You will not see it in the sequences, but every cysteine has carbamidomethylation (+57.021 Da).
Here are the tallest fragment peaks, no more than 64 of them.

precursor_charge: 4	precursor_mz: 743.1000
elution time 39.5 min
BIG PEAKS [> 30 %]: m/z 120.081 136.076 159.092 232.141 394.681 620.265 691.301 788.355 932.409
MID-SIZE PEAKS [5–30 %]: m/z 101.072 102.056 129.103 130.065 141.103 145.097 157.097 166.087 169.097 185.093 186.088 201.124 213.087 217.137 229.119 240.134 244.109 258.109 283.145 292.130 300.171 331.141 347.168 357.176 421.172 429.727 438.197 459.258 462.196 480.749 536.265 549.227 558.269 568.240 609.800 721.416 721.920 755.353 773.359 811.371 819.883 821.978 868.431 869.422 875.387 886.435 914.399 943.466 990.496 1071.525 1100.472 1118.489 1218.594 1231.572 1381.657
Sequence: FSSHVGGTLGQFYQEVLWGSPAASDDGR selected as M+1
Match confidence: low
Runners-up: FSSHVGGTLGQFYQ[+0.9840]EVLWGSPAASDDGR, very low
A deamidated peptide is hard to tell from a heavier isotope of the unmodified one.
Protein: Inter-alpha-trypsin inhibitor heavy chain H4 (ITIH4, Q14624); Residues: 867-894; Precursor neutral mass: 2968.371 Da (M+1 peak)
Fragment matches for the leading candidate:
232.141,y2+
347.168,y3+
462.196,y4+
549.227,y5+
620.265,y6+
691.301,y7+
788.355,y8+
394.681,y8++
875.387,y9+
438.197,y9++
932.409,y10+
1118.489,y11+
1231.572,y12+
558.269,b5+
773.359,b8+
886.435,b9+
943.466,b10+
1071.525,b11+
536.265,b11++
1218.594,b12+
609.800,b12++
1381.657,b13+
819.883,b15++
869.422,b16++
914.399,y10-H2O+
1100.472,y11-H2O+
868.431,b9-H2O+
811.371,b15-NH3++
129.103,VG-CO internal
141.103,PA-CO internal
157.097,VG internal
169.097,PA internal
185.093,SP internal
186.088,GQ internal
201.124,EV-CO internal
229.119,EV internal
240.134,PAA internal
244.109,WG internal
258.109,QE internal
292.130,YQ internal
300.171,LW internal
331.141,WGS internal
357.176,QEV internal
421.172,YQE internal
568.240,FYQE internal
101.072,imm Q
102.056,imm E
120.081,imm F
136.076,imm Y
159.092,imm W

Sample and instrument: The specimen is from Homo sapiens. The enzyme used for digestion was trypsin. Note that fragmentation was by HCD.